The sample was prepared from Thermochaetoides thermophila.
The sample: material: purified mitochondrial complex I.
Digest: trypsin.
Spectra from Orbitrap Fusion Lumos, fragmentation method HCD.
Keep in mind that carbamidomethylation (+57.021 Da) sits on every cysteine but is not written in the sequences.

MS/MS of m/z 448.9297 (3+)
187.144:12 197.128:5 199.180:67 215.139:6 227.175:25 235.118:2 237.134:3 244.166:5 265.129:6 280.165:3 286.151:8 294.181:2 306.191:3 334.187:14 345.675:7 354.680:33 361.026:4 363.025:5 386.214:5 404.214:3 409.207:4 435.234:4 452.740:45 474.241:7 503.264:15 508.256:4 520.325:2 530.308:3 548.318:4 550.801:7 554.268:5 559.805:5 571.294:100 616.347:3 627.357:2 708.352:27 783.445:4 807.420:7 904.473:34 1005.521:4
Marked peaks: y4 = 474.241, y5 +P = 571.294, y5(2+) = 286.151, y6 +H = 708.352, y6(2+) = 354.680, y7 +V = 807.420, y7(2+) = 404.214, y8 +P = 904.473, y8(2+) = 452.740, y9 +T = 1005.521, y9(2+) = 503.264, y10(2+) +L = 559.805, y11(2+) +I = 616.347, b2 +II = 227.175, y5-NH3 = 554.268, y10-H2O(2+) = 550.801, a2 = 199.180, int(LT-CO) = 187.144, int(PV) = 197.128, int(LT) = 215.139, int(HP) = 235.118, int(VH) = 237.134, int(PVH) = 334.187, int(TPVH) = 435.234
Rank 1: IILTPVHPGNQR
Confidence in the match: firm
Molecular formula: C60H101N19O16
Theoretical neutral mass: 1343.7674 Da
Mass error: -0.1 ppm
Intensity explained: 88%
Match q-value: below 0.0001
Protein match: L-type lectin-like domain-containing protein (CTHT_0024750, G0S5M0)
Location: 61-72
Organism: Chaetomium thermophilum